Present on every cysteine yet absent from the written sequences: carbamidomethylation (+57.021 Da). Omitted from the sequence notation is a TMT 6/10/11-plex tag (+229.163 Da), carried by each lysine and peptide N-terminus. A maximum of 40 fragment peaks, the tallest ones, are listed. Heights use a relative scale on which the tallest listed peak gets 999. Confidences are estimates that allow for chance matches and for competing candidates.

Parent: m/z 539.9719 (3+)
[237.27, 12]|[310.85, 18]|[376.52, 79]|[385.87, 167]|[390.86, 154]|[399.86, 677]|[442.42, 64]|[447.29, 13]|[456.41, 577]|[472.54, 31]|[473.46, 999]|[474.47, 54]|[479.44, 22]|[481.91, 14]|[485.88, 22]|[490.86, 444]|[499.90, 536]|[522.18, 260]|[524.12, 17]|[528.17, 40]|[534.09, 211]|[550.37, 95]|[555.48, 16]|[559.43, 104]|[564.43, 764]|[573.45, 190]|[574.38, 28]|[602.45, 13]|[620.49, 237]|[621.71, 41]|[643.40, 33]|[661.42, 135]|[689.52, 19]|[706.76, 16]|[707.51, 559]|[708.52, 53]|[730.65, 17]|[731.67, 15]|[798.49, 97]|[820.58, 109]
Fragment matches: y1 +K 376.52, y2 +P 473.46, y3 +F 620.49, y4 +S 707.51, y5 +L 820.58, y6 2+ +H 479.44, b5 661.42, b6 +H 798.49, b6 2+ 399.86, b7 2+ +L 456.41, b8 2+ +S 499.90, b9 2+ +F 573.45, b5-H2O 643.40, b6-H2O 2+ 390.86, b8-H2O 2+ 490.86, b9-H2O 2+ 564.43, parent-H2O 3+ 534.09, y2 13C 474.47, y4 13C 708.52
Possible peptides: {"ESGASHLSFPK": "99%"}
Modifications: only the fixed ones
Chemical formula: C67[13C]8H118N16[15N]2O21
Explained intensity: 85%
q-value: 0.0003
Protein match: BUD13 homolog (BUD13, Q9BRD0)
Taxon: Homo sapiens
Measured neutral mass: 1616.894 Da
Order not fixed by the main ion series: E1-S5

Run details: Source organism: Homo sapiens. The sample: run type: fraction series; strain: Jurkat; material: cells; health: T-cell acute lymphoblastic leukemia cell line; time: 4 hours; tmt channels: vehicle (DMSO) x3, ALV1 1 µM, ALV2 1 µM; fraction: 13. Digestion enzyme: trypsin. MS/MS on Orbitrap Fusion Lumos, fragmentation by CID. Fragments were measured at unit resolution, so match them within 0.5 m/z.